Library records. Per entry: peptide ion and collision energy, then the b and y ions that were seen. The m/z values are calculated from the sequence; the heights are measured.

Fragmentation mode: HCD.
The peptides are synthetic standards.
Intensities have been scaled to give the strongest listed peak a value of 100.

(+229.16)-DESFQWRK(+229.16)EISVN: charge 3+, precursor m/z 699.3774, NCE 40
133.061	70	y1
232.129	14	y2
319.161	2	y3
345.197	100	b1
474.240	55	b2
537.827	2	y7²⁺
561.272	79	b3
589.793	12	b7²⁺
630.867	2	y8²⁺
708.340	47	b4
811.946	8	y11²⁺
832.943	12	b9²⁺
836.399	46	b5
876.468	10	y12²⁺
889.486	7	b10²⁺
918.546	6	y6
933.002	3	b11²⁺
1022.478	8	b6
1178.579	7	b7

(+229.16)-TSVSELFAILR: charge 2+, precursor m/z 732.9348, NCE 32
175.119	100	y1
288.203	11	y2
331.218	52	b1
401.287	5	y3
418.250	29	b2
472.324	9	y4
517.318	31	b3
604.350	12	b4
619.393	12	y5
846.477	69	b6
861.519	10	y7
948.551	48	y8
993.545	35	b7
1047.620	22	y9
1064.583	87	b8
1134.652	63	y10
1177.667	45	b9
1290.751	28	b10

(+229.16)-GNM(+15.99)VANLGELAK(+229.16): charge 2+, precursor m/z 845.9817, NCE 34
287.192	22	b1
376.276	100	y1
401.235	22	b2
447.313	44	y2
548.270	22	b3
560.397	44	y3
647.338	22	b4
718.376	11	b5
746.461	56	y5
832.418	11	b6
859.545	22	y6
945.503	11	b7
973.588	33	y7
1044.625	33	y8
1143.693	11	y9

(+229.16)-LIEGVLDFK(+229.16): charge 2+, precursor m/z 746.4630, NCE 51
343.254	100	b1
376.276	19	y1
456.338	26	b2
523.344	27	y2
585.381	26	b3
638.371	5	y3
642.402	30	b4
741.471	4	b5
751.455	2	y4
969.582	2	b7

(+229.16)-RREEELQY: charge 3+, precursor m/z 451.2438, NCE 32
182.081	26	y1
271.690	7	b2²⁺
336.211	3	b3²⁺
400.732	13	b4²⁺
465.254	100	b5²⁺
521.796	54	b6²⁺
585.825	47	b7²⁺
929.500	2	b5

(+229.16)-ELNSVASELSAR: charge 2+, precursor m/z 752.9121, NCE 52
175.119	81	y1
246.156	14	y2
333.188	11	y3
359.213	100	b1
446.272	18	y4
472.297	32	b2
575.315	3	y5
586.340	47	b3
662.347	2	y6
673.372	50	b4
733.384	3	y7
772.440	9	b5
843.477	7	b6
919.484	1	y9
930.509	2	b7

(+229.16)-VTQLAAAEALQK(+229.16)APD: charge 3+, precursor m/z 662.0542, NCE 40
134.045	3	y1
231.098	90	y2
302.135	21	y3
329.239	16	b1
430.286	12	b2
558.345	97	b3
659.393	36	y4
671.429	100	b4
742.466	90	b5
787.451	21	y5
813.503	63	b6
842.014	19	b12²⁺
884.540	33	b7
900.535	14	y6
971.572	10	y7
1013.583	26	b8
1084.620	19	b9

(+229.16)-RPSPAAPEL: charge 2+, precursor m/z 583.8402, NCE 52
132.102	27	y1
261.145	9	y2
334.208	28	b4²⁺
358.197	29	y3
369.727	53	b5²⁺
386.271	100	b1
405.245	7	b6²⁺
429.234	2	y4
453.772	3	b7²⁺
483.324	5	b2
570.356	6	b3
667.409	22	b4
738.446	43	b5
809.483	9	b6

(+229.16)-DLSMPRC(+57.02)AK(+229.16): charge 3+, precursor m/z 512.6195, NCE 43
304.175	2	y3²⁺
345.197	67	b1
376.276	43	y1
430.752	16	y5²⁺
447.313	38	y2
458.281	40	b2
465.257	14	b6²⁺
496.273	5	y6²⁺
539.789	8	y7²⁺
545.313	100	b3
580.791	3	b8²⁺
596.331	45	y8²⁺
607.344	42	y3
676.354	34	b4
773.406	1	b5
860.497	2	y5
1078.570	1	y7

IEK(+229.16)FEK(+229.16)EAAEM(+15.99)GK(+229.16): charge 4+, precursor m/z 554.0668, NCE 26
243.134	8	b2
290.670	44	y3²⁺
300.700	10	b3²⁺
355.191	18	y4²⁺
376.276	24	y1
390.710	12	y5²⁺
433.297	100	y2
438.755	7	b5²⁺
478.618	11	b8³⁺
502.297	14	b9³⁺
545.312	55	b10³⁺
580.333	45	y3
594.323	35	b11³⁺
600.392	13	b3
617.384	11	b6²⁺
657.711	15	y11³⁺
669.379	22	y8²⁺
681.905	17	b7²⁺
709.375	27	y4
717.424	43	b8²⁺
752.942	63	b9²⁺
780.412	21	y5
807.434	6	y10²⁺
817.464	52	b10²⁺